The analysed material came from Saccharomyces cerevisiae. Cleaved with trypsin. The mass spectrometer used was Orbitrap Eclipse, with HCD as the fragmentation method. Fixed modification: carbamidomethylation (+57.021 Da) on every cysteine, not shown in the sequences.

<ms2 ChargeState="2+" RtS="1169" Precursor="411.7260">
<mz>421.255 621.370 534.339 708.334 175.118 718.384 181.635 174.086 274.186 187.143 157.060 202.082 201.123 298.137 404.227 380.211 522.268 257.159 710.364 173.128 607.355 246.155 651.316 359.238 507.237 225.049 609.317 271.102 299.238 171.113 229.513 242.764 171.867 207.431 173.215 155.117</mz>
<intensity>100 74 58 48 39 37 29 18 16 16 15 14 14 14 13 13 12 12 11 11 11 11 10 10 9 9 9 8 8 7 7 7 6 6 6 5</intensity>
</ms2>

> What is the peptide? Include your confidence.
NSSIFVR
Conf.: 0.99

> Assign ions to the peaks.
173.128 internal SI-28, 174.086 a2, 175.118 y1, 201.123 internal SI, 202.082 b2, 257.159 y2-17, 271.102 b3-18, 274.186 y2, 404.227 y3-17, 421.255 y3, 534.339 y4, 621.370 y5

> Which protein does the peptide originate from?
Valine amino-acid permease (BAP3, P41815), residues 592 to 598.

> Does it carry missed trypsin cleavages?
None were missed.